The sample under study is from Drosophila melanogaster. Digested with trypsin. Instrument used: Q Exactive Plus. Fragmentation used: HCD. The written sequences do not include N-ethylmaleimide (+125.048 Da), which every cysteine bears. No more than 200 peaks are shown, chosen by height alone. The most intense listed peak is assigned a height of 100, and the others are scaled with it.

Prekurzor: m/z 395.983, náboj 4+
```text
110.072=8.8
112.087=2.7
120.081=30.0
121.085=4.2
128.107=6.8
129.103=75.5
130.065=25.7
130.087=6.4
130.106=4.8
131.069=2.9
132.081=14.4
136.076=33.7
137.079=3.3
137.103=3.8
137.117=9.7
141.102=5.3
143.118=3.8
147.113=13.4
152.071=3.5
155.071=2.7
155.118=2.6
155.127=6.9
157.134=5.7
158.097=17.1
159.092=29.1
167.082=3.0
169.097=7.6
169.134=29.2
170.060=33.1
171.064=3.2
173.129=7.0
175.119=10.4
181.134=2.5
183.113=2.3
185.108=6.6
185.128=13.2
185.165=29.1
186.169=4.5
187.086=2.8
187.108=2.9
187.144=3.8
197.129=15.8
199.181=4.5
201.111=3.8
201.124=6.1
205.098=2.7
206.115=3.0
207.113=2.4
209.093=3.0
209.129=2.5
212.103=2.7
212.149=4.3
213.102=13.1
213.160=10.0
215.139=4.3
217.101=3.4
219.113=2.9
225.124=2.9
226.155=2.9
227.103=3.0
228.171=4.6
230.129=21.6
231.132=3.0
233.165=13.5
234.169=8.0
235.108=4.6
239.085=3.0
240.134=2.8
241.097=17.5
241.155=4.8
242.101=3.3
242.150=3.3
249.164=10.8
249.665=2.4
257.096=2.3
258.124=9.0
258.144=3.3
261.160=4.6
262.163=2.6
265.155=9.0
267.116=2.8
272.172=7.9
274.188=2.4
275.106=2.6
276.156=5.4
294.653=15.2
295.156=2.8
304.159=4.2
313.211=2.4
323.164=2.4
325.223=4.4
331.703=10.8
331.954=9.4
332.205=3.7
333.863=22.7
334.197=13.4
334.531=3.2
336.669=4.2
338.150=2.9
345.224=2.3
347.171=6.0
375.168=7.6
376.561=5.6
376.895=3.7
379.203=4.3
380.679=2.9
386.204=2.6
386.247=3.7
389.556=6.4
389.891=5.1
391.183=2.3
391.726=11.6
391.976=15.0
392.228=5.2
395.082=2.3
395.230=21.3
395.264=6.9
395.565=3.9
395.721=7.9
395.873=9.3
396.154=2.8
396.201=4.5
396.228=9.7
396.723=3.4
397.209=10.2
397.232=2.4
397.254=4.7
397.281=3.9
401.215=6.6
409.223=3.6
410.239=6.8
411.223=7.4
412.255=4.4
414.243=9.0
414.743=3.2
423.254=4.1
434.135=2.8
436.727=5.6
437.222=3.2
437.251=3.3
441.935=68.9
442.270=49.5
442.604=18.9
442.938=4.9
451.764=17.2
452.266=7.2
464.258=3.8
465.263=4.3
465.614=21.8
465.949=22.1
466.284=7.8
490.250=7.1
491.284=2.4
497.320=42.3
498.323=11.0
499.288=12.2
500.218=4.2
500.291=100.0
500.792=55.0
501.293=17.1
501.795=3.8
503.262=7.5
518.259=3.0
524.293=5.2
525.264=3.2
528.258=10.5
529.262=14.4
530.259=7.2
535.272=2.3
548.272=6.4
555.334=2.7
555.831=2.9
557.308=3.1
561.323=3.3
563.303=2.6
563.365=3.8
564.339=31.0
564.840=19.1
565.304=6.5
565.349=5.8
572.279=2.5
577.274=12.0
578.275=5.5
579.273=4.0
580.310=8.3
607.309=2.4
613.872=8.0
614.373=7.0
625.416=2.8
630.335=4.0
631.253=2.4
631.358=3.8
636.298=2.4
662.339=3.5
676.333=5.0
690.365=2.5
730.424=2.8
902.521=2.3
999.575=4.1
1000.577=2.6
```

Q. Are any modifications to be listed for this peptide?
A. Nope.

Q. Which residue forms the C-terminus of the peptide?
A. R = arginine.

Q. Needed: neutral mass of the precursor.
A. 1579.903 Da, found by subtracting 1.00728 from the m/z and multiplying the difference by 4.

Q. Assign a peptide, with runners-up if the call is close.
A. WAPVKPGGYKPKPR - near certain

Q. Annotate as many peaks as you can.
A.
500.291	y9^2
441.935	y12^3
500.792	y9^2 M+1
442.270	y12^3 M+1
497.320	y4
136.076	imm(Y)
564.339	y10^2
159.092	imm(W)
333.863	y9^3
465.949	y13^3 M+1
465.614	y13^3
230.129	a2
564.840	y10^2 M+1
442.604	y12^3 M+2
451.764	y8^2
501.293	y9^2 M+2
391.976	precursor-NH3^4 M+1
334.197	y9^3 M+1
391.726	precursor-NH3^4
498.323	y4 M+1
249.164	y4^2
331.703	y12^4
175.119	y1
331.954	y12^4 M+1
258.124	b2
613.872	y11^2
272.172	y2
466.284	y13^3 M+2
375.168	internal PGGY
503.262	internal PGGYK
452.266	y8^2 M+1
614.373	y11^2 M+1
376.561	y10^3
392.228	precursor-NH3^4 M+2
442.938	y12^3 M+3
325.223	internal PVK
423.254	y7^2
999.575	y9
501.795	y9^2 M+3
332.205	y12^4 M+2
376.895	y10^3 M+1
137.079	imm(Y) M+1
437.251	b12^3
334.531	y9^3 M+2
231.132	a2 M+1
555.831	y10-NH3^2
625.416	y5
112.087	imm(R-NH3)
212.103	internal PGG
1000.577	y9 M+1
313.211	y5^2
249.665	y4^2 M+1
902.521	y8